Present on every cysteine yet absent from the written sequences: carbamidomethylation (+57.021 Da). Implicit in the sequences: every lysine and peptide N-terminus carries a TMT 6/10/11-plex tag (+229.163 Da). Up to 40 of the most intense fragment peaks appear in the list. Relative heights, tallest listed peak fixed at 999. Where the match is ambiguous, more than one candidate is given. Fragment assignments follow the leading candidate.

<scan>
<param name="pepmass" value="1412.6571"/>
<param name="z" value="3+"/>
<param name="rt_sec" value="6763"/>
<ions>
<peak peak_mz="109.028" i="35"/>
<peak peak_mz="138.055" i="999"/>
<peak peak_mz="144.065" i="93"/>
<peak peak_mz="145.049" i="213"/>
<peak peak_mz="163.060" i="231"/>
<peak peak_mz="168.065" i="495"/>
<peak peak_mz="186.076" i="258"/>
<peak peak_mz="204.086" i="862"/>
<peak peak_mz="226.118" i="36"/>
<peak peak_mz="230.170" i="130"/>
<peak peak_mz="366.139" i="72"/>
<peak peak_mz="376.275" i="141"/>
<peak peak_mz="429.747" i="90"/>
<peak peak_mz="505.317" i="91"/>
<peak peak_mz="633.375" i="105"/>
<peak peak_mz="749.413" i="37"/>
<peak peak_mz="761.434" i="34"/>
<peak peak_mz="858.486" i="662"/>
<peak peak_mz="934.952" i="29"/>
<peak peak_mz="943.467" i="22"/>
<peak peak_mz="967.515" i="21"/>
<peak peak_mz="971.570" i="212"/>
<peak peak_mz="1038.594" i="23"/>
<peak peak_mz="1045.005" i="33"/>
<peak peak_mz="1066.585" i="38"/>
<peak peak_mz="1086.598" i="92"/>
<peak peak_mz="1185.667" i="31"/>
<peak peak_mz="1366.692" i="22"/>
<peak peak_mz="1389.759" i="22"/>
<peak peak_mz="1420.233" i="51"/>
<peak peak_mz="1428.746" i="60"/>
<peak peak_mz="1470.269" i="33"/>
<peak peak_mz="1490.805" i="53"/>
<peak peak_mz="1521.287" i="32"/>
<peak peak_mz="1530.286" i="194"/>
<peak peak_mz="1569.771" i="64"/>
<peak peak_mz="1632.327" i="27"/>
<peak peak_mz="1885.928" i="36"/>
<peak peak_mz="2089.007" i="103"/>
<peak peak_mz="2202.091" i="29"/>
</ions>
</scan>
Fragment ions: y1 (376.275), y2 (505.317), y3 (633.375), y4 (761.434), y5 (858.486), y5++ (429.747), y6 (971.570), y7 (1086.598), y8 (1185.667), y10 (1389.759), y11 (1490.805), b4 (749.413), b6 (967.515), b7 (1066.585), b10 (1366.692), b15 (1885.928), b15++ (943.467), b15-NH3++ (934.952), a7 (1038.594), HexNAc fragment oxonium (138.055), HexNAc fragment oxonium (144.065), HexNAc-2H2O oxonium (168.065), HexNAc-H2O oxonium (186.076), HexNAc oxonium (204.086), HexHexNAc oxonium (366.139), Y0++ (1428.746), Y1++ (1530.286), int(PQ) (226.118), intact tag (230.170)
Call: YRAEFAVAN[+1378.4757]DTGFVDIPQQEK picked at isotope +1, probability 90%
Mods: an N-glycan of composition HexNAc2Hex6 on N9 | Cleavages seen: 13 of 20 | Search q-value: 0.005 | From protein: Procathepsin L (Ctsl, P06797) | Position in protein: 213-233 | Residues the ladder does not order: Y1-E4, F5-A6, A8-D10, G12-F13

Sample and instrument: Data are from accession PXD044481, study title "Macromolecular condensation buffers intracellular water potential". This one is from Mus musculus. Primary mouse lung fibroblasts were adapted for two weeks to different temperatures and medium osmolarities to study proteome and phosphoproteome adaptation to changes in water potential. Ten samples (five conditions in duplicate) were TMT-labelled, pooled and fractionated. Sample conditions: material: primary lung fibroblasts; tmt channels: control, hypoosmotic, hyperosmotic, low temperature, high temperature (duplicates) mixed in one run. The protease here was trypsin. The instrument was Q Exactive, and the fragmentation method was HCD.